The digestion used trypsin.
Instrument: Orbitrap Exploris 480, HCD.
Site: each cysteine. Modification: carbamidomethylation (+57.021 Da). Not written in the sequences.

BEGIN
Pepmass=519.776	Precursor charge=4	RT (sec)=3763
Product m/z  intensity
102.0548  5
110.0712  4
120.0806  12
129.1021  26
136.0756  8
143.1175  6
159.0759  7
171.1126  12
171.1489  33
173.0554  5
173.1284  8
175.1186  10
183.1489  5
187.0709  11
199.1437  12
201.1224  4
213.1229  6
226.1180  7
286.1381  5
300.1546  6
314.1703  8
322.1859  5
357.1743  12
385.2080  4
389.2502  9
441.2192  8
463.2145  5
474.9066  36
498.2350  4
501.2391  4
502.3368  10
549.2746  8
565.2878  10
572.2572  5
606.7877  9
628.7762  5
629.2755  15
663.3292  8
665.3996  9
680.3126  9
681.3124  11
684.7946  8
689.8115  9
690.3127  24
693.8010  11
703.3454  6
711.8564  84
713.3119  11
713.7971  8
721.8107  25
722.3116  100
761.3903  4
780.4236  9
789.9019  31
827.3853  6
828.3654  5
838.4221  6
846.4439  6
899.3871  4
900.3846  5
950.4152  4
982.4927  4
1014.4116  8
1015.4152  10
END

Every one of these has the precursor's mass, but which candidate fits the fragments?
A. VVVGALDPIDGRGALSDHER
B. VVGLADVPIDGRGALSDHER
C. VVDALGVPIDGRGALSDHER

Answer: C (VVDALGVPIDGRGALSDHER).

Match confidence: 99%
Interpreted peaks:
  175.1186 y1
  441.2192 y3
  549.2746 y10++
  606.7877 y11++
  663.3292 y12++
  711.8564 y13++
  474.9066 y13+++
  761.3903 y14++
  789.9019 y15++
  846.4439 y16++
  199.1437 b2
  314.1703 b3
  385.2080 b4
  703.3454 y13-NH3++
  171.1489 a2
  286.1381 internal-VDA
  300.1546 internal-DAL
  357.1743 internal-DALG
  102.0548 immonium E
  110.0712 immonium H